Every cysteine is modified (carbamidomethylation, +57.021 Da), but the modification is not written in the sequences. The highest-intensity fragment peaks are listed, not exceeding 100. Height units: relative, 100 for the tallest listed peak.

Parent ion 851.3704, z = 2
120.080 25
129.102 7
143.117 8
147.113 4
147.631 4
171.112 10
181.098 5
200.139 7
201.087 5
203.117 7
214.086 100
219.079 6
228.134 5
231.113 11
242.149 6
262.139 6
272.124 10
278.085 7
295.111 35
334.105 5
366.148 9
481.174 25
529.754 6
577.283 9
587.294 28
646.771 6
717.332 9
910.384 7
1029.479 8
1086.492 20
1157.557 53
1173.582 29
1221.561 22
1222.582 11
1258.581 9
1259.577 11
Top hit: FM(+15.99)ADPTLEGM(+15.99)SVEDK
Reliability: 99%
Calculated mass: 1700.7273 Da | Bonds covered: 7 of 14 | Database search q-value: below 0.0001 | Observed mass: 1700.726 Da | Stretches of unproven order: F1-M2, P5-L7, E8-M10, S11-E13
Fragment ions:
120.080,imm. F
129.102,y1-H2O
147.113,y1
231.113,b2-CH4SO
262.139,y2
295.111,b2
334.105,int(M(+15.99)AD)
366.148,b3
481.174,b4
577.283,y5
910.384,y8
1221.561,y11

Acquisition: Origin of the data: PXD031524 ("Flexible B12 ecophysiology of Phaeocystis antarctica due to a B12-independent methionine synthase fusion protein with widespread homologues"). The origin of the sample is Phaeocystis antarctica. Proteolysis: trypsin. Acquisition instrument: Q Exactive.